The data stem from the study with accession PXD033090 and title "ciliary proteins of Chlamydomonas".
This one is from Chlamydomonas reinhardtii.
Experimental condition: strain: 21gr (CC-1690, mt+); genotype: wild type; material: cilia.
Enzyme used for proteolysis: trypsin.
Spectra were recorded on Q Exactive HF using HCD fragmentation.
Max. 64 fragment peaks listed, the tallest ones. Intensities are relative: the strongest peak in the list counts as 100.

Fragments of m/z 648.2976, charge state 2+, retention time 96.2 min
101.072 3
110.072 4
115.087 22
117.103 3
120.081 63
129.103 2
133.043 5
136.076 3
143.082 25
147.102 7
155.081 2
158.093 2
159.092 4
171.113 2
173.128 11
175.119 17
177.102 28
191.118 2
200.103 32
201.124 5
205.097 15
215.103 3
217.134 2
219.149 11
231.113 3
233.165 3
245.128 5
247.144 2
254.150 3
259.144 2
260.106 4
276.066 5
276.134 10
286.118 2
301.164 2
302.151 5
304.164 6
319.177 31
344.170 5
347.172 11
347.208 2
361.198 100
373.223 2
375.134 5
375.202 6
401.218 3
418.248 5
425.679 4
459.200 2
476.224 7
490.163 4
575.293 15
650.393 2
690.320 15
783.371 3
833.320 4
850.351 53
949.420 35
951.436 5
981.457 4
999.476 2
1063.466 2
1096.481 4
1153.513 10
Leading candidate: AAGFVC[Carbamidomethyl]DVDWR 0.99
Modifications: carbamidomethylation on C6
Share of listed intensity explained: 85%
Bonds covered: 9 of 10
Protein match: SAM domain-containing protein (CHLRE_01g004550v5, A0A2K3E531)
Protein positions: 1125-1135
Neutral mass: 1294.581 Da
Annotated peaks: 361.198 (y(2)), 120.081 (immonium F), 850.351 (y(6)), 949.420 (y(7)), 200.103 (b(3)), 319.177 (a(4)), 177.102 (internal GF-CO), 143.082 (b(2)), 115.087 (a(2)), 175.119 (y(1)), 205.097 (internal GF), 575.293 (y(4)), 690.320 (y(5)), 219.149 (internal FV-CO), 347.172 (b(4)), 1153.513 (y(9)), 276.134 (internal AGF), 476.224 (y(3)), 375.202 (internal AGFV), 304.164 (internal GFV), 133.043 (immonium C(cam)), 344.170 (y(2)-NH3), 276.066 (internal C[Carbamidomethyl]D), 375.134 (internal VC[Carbamidomethyl]D), 159.092 (immonium W), 490.163 (internal C[Carbamidomethyl]DVD), 833.320 (y(6)-NH3), 1096.481 (y(8)), 425.679 (y(6)++), 260.106 (internal VC[Carbamidomethyl]), 215.103 (internal DV), 247.144 (internal FV), 158.093 (y(1)-NH3), 459.200 (y(3)-NH3)